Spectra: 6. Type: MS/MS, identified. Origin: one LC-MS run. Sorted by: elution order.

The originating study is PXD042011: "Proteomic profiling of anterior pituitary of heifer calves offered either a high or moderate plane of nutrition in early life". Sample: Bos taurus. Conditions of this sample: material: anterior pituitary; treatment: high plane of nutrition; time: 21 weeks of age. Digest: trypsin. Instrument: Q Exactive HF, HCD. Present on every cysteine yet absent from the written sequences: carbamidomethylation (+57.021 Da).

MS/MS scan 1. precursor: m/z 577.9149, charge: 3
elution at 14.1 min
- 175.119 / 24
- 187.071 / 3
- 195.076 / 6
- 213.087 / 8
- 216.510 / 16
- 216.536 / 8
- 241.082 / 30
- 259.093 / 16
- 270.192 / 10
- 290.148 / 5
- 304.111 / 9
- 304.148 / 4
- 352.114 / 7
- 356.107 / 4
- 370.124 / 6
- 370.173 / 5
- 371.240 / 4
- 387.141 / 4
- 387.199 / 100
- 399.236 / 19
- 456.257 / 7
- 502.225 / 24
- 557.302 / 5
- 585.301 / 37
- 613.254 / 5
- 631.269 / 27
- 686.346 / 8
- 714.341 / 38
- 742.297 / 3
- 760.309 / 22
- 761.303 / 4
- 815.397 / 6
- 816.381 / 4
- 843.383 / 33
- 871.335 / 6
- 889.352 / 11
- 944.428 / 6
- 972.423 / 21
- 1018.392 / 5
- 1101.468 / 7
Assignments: 175.119 = y1 | 290.148 = y2 | 387.199 = y3 | 502.225 = y4 | 631.269 = y5 | 760.309 = y6 | 889.352 = y7 | 1018.392 = y8 | 270.192 = b2 | 399.236 = b3 | 456.257 = b4 | 585.301 = b5 | 714.341 = b6 | 843.383 = b7 | 972.423 = b8 | 1101.468 = b9 | 370.173 = y3-NH3 | 613.254 = y5-H2O | 742.297 = y6-H2O | 871.335 = y7-H2O | 371.240 = a3 | 557.302 = a5 | 686.346 = a6 | 944.428 = a8 | 187.071 = internal-EG | 213.087 = internal-DP | 241.082 = internal-EE-H2O | 259.093 = internal-EE
Candidate: RLEGEEEEEEDPDR (confident, 99%)
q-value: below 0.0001

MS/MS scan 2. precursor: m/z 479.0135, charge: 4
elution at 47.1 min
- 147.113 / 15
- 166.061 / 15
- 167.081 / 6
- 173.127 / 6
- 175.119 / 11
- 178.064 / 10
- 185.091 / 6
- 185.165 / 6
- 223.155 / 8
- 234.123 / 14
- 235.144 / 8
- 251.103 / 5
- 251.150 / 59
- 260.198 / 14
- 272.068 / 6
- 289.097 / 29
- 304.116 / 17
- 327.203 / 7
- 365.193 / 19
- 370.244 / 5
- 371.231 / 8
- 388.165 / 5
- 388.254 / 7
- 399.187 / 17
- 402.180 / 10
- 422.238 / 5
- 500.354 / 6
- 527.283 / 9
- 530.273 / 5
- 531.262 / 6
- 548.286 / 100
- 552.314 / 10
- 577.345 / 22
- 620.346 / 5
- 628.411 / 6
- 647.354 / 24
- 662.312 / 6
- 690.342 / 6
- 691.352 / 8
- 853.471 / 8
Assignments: 147.113 = y1 | 260.198 = y2 | 388.254 = y3 | 548.286 = y4 | 647.354 = y5 | 251.150 = b2 | 365.193 = b3 | 577.345 = b5 | 552.314 = b10++ | 370.244 = y3-H2O | 371.231 = y3-NH3 | 530.273 = y4-H2O | 531.262 = y4-NH3 | 223.155 = a2 | 167.081 = internal-PS-H2O | 185.091 = internal-PS | 289.097 = internal-CQ | 327.203 = internal-NLV | 388.165 = internal-VCQ | 399.187 = internal-PSVD | 402.180 = internal-CQL
Candidate: LHNLVKPSVDYVCQLK (confident, 99%)
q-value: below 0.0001

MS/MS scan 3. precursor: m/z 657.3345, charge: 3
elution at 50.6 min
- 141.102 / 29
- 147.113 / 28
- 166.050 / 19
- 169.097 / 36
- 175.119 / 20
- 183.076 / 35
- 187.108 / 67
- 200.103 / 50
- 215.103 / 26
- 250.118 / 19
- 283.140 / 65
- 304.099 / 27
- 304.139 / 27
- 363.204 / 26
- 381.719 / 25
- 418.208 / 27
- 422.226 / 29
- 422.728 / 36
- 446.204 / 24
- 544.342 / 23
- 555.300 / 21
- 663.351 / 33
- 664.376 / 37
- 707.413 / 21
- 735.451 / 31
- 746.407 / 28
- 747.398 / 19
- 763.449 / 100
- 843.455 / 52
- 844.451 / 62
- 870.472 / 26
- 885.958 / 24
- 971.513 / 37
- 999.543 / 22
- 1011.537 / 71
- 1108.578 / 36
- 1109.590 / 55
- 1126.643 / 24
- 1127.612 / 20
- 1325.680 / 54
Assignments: 175.119 = y1 | 1127.612 = y9 | 1325.680 = y11 | 663.351 = y11++ | 885.958 = y15++ | 200.103 = b2 | 555.300 = y4-NH3 | 1109.590 = y9-H2O | 183.076 = b2-NH3 | 283.140 = internal-PAN | 446.204 = internal-PANY
Candidate: AQPANYPTEGQQLHFLR (fairly confident, 90%)
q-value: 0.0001

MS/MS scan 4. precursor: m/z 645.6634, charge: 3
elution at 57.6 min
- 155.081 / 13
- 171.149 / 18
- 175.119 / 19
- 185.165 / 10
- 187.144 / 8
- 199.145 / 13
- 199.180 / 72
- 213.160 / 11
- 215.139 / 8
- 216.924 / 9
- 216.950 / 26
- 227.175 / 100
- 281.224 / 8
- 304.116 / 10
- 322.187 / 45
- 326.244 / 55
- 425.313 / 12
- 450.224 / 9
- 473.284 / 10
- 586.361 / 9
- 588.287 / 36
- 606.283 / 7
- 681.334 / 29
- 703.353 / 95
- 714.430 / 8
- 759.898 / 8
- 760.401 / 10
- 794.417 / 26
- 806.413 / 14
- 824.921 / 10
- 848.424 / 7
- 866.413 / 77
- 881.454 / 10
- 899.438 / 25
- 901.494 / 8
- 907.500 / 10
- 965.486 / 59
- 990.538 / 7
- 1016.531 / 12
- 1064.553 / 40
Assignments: 899.438 = y7 | 450.224 = y7++ | 681.334 = b5 | 794.417 = b6 | 907.500 = b7
Candidate: RVFYDILEPQNHEFK (fairly confident, 90%)
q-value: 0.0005

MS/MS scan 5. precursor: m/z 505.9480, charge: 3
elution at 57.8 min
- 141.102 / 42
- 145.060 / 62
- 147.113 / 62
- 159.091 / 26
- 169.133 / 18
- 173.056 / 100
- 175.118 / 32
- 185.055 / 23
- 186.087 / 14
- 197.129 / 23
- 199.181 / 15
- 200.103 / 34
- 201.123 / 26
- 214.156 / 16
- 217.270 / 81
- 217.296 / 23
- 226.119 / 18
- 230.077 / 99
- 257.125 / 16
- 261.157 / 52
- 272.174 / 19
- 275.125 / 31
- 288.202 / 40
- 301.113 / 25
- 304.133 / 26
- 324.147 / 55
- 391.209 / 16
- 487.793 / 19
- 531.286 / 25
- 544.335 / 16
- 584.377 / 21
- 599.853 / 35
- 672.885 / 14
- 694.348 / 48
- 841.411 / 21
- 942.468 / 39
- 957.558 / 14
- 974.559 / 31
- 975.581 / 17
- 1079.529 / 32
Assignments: 147.113 = y1 | 261.157 = y2 | 584.377 = y5 | 487.793 = y8++ | 544.335 = y9++ | 173.056 = b2 | 230.077 = b3 | 301.113 = b4 | 957.558 = y8-NH3 | 599.853 = y10-NH3++ | 145.060 = a2 | 186.087 = internal-GGA | 200.103 = internal-AQ | 201.123 = internal-LS | 257.125 = internal-GAQ | 391.209 = internal-SFR
Candidate: DGGAQLSFRPLLNK (confident, 99%)
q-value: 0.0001

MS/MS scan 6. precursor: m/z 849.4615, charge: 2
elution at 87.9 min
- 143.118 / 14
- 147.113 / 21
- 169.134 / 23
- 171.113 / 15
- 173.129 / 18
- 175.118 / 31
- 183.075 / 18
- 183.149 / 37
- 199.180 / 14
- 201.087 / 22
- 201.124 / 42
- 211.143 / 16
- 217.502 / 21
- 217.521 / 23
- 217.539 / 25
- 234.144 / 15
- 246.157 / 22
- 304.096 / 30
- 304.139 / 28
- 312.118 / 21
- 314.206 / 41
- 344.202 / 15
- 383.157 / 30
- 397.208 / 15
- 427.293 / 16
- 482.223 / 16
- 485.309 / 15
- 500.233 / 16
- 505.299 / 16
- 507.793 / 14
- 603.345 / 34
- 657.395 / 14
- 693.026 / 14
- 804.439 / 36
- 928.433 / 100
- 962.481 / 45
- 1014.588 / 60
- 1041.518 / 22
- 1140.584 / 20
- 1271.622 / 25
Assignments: 175.118 = y1 | 928.433 = y8 | 1041.518 = y9 | 1140.584 = y10 | 1271.622 = y11 | 201.124 = b2 | 314.206 = b3 | 427.293 = b4 | 657.395 = b6 | 173.129 = a2
Candidate: TVLIMVIPVDDETPR (confident, 99%)
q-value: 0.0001